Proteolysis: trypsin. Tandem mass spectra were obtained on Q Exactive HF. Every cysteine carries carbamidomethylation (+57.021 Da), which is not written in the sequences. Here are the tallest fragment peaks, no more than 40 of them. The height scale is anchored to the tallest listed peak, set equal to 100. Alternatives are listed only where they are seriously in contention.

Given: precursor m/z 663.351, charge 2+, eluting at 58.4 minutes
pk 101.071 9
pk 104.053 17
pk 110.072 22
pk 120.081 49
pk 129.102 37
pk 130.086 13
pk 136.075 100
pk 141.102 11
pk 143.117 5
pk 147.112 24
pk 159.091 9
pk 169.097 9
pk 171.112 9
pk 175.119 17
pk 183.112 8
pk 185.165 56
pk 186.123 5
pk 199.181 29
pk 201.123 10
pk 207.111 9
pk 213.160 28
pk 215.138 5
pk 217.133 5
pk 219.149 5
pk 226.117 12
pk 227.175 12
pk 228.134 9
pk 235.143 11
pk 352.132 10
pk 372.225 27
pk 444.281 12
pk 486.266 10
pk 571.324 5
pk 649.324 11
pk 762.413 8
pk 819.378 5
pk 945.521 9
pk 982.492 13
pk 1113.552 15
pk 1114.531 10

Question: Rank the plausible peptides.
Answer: IVMGYLYNPQK, 99%

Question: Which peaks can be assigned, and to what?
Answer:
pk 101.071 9 [imm. Q]
pk 104.053 17 [imm. M]
pk 110.072 22 [?]
pk 120.081 49 [?]
pk 129.102 37 [y(1)-H2O]
pk 130.086 13 [y(1)-NH3]
pk 136.075 100 [imm. Y]
pk 141.102 11 [?]
pk 143.117 5 [?]
pk 147.112 24 [y(1)]
pk 159.091 9 [?]
pk 169.097 9 [?]
pk 171.112 9 [?]
pk 175.119 17 [?]
pk 183.112 8 [?]
pk 185.165 56 [a(2)]
pk 186.123 5 [?]
pk 199.181 29 [?]
pk 201.123 10 [?]
pk 207.111 9 [?]
pk 213.160 28 [b(2)]
pk 215.138 5 [?]
pk 217.133 5 [?]
pk 219.149 5 [?]
pk 226.117 12 [internal-PQ]
pk 227.175 12 [?]
pk 228.134 9 [?]
pk 235.143 11 [?]
pk 352.132 10 [internal-MGY]
pk 372.225 27 [y(3)]
pk 444.281 12 [?]
pk 486.266 10 [y(4)]
pk 571.324 5 [?]
pk 649.324 11 [y(5)]
pk 762.413 8 [y(6)]
pk 819.378 5 [?]
pk 945.521 9 [?]
pk 982.492 13 [y(8)]
pk 1113.552 15 [y(9)]
pk 1114.531 10 [?]